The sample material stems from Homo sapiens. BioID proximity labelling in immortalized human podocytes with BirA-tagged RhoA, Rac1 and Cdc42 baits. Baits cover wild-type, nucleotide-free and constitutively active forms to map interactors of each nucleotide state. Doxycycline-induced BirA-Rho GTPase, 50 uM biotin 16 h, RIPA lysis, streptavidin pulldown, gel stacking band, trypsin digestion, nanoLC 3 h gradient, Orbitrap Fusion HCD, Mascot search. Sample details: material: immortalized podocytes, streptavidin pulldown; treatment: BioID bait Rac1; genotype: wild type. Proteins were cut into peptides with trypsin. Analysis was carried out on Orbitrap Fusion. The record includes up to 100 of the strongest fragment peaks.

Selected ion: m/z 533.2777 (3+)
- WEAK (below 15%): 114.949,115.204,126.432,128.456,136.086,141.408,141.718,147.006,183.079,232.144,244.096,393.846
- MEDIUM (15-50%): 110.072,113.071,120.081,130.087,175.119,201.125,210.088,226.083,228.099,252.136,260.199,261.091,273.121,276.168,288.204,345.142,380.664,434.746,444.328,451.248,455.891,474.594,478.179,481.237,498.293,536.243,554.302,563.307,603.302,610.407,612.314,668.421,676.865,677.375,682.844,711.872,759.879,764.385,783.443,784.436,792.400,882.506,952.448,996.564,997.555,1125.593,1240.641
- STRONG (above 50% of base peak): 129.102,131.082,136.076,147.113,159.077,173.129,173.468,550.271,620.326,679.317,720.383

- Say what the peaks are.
  147.113 -> y(1); 260.199 -> y(2); 444.328 -> y(4); 668.421 -> y(6); 783.443 -> y(7); 882.506 -> y(8); 996.564 -> y(9); 1125.593 -> y(10); 563.307 -> y(10) 2+; 620.326 -> y(11) 2+; 676.865 -> y(12) 2+; 720.383 -> y(13) 2+; 159.077 -> b(2); 129.102 -> y(1)-H2O; 130.087 -> y(1)-NH3; 554.302 -> y(10)-H2O 2+; 711.872 -> y(13)-NH3 2+; 228.099 -> b(3)-H2O; 131.082 -> a(2); 110.072 -> imm(H)

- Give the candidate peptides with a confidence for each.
  ASSLNENVDHSALLK (secure)
Probable second peptide in the scan: TGNLETC[Carboxymethyl]LR/2 at m/z 532.76, with 175.119 -> y(1); 273.121 -> b(3); 288.204 -> y(2); 550.271 -> y(4); 679.317 -> y(5); 792.400 -> y(6)